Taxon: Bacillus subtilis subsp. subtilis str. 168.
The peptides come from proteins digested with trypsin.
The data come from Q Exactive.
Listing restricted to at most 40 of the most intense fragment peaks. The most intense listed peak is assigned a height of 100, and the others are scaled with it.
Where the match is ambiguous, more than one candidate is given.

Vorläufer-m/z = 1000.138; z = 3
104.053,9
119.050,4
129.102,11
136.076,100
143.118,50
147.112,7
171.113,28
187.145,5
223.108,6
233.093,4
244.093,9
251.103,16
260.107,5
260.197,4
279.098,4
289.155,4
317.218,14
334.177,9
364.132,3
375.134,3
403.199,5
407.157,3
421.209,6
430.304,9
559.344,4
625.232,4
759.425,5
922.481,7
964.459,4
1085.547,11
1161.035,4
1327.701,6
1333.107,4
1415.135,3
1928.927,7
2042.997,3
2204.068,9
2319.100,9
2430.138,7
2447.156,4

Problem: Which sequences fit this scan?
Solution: AVYSMQDYINEEEVNKYYAEELGLK (confident, 99%)

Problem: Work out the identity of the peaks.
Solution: {"y1": 147.11, "y2": 260.20, "y3": 317.22, "y4": 430.30, "y5": 559.34, "y7": 759.43, "y8": 922.48, "y9": 1085.55, "y11": 1327.70, "y16++": 964.46, "y18": 2204.07, "y19": 2319.10, "y20": 2447.16, "y22++": 1333.11, "b2": 171.11, "b3": 334.18, "b4": 421.21, "y1-H2O": 129.10, "y20-NH3": 2430.14, "b4-H2O": 403.20, "a2": 143.12, "internal YS-CO": 223.11, "internal YS-H2O": 233.09, "internal QD": 244.09, "internal YS": 251.10, "internal MQ": 260.11, "internal DY": 279.10, "internal MQD": 375.13, "internal QDY": 407.16, "M immonium": 104.05, "Y immonium": 136.08}